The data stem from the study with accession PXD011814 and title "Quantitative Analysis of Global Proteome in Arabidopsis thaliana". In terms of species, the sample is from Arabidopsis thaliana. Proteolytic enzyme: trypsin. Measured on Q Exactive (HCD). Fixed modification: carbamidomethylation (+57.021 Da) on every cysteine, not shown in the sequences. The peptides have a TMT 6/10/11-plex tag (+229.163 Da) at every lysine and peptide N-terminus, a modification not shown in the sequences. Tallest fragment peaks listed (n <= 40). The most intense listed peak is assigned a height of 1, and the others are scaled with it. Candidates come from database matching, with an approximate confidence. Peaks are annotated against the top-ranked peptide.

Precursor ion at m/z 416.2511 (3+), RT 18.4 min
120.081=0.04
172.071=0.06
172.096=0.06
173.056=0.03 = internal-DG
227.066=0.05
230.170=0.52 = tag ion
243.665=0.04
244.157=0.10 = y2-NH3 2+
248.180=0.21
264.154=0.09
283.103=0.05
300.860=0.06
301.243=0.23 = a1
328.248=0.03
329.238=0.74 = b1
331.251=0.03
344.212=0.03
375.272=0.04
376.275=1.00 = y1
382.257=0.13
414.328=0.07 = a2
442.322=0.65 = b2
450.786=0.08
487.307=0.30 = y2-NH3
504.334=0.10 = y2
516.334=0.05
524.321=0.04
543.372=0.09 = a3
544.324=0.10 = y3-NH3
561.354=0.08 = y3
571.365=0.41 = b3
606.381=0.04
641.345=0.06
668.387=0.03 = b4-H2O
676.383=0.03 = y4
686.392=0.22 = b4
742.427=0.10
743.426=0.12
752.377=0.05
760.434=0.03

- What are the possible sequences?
  * VLEDGQK (prob. 0.99)

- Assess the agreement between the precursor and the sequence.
  The mass error is -1.6 ppm, as the calculated m/z is 416.2518.

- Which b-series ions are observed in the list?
  b1, b2, b3 and b4.

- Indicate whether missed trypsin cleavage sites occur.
  No site was missed.

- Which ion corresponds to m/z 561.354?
  Peak at m/z 561.354, assigned y3: the last 3 residues (GQK), charge 1+.